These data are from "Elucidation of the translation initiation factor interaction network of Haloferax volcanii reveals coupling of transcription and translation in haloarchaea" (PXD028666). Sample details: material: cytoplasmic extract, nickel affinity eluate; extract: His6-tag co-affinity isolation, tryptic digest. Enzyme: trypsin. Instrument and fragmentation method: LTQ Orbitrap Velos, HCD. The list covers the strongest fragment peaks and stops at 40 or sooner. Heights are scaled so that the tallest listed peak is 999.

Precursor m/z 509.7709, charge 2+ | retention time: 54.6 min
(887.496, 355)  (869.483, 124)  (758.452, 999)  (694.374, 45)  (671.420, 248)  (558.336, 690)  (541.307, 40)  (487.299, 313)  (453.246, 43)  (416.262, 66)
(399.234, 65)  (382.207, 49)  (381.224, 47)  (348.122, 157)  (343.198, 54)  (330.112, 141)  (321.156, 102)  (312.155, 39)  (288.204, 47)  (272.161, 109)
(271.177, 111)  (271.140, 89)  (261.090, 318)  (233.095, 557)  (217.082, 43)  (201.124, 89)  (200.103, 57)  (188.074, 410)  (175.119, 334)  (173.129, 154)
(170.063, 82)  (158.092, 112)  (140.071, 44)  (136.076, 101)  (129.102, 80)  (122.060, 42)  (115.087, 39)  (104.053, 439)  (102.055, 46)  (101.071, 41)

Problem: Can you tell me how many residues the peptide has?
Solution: Its length is 9 residues.

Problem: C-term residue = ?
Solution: Residue: arginine (R).

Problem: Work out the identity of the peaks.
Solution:
101.071 imm. Q
102.055 imm. E
104.053 imm. M
158.092 y1-NH3
173.129 int(SL-CO)
175.119 y1
200.103 int(AQ)
201.124 int(SL)
217.082 int(ES)
233.095 a2
261.090 b2
271.140 int(AAQ)
271.177 y2-NH3
272.161 int(SLA)
288.204 y2
330.112 b3-H2O
343.198 int(SLAA)
348.122 b3
399.234 y3-NH3
416.262 y3
487.299 y4
541.307 y5-NH3
558.336 y5
671.420 y6
758.452 y7
869.483 y8-H2O
887.496 y8

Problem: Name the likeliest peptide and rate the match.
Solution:
  MESLAAQLR	99%

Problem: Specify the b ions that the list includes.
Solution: b2 and b3.

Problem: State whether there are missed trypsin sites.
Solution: No site was missed.

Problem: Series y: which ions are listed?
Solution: y1, y2, y3, y4, y5, y6, y7 and y8.